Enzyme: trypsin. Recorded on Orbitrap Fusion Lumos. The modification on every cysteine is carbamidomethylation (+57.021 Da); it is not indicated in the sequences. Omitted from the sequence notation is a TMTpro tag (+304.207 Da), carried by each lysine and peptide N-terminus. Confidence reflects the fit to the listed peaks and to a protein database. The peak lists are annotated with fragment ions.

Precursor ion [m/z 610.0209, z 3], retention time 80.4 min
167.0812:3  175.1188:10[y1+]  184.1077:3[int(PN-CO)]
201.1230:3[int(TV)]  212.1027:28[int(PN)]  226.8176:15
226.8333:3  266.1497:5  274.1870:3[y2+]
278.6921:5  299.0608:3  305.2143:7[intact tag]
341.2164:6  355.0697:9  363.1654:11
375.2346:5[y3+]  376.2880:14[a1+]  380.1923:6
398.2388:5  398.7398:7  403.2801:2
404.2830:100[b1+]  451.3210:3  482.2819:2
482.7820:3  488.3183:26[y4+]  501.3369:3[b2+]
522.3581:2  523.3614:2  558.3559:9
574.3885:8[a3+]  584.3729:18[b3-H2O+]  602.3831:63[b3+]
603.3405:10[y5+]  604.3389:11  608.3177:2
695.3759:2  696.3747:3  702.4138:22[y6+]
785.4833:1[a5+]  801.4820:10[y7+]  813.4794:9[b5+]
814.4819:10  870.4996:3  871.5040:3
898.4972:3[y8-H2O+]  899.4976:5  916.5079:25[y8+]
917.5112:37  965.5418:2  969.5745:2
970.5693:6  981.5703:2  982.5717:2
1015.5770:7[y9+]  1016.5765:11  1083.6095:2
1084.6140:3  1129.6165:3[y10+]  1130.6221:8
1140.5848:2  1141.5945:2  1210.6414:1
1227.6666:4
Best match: VPTPNVS[Formyl]VVDLTVR (0.90)
Modifications: formylation on S7 | Chemical formula: C75[13C]7H139N19[15N]2O25 | Calculated monoisotopic mass: 1827.0427 Da | Intensity explained: 63% | Cleavages seen: 13 of 13 | Neutral mass: 1827.041 Da | Residues the ladder does not order: none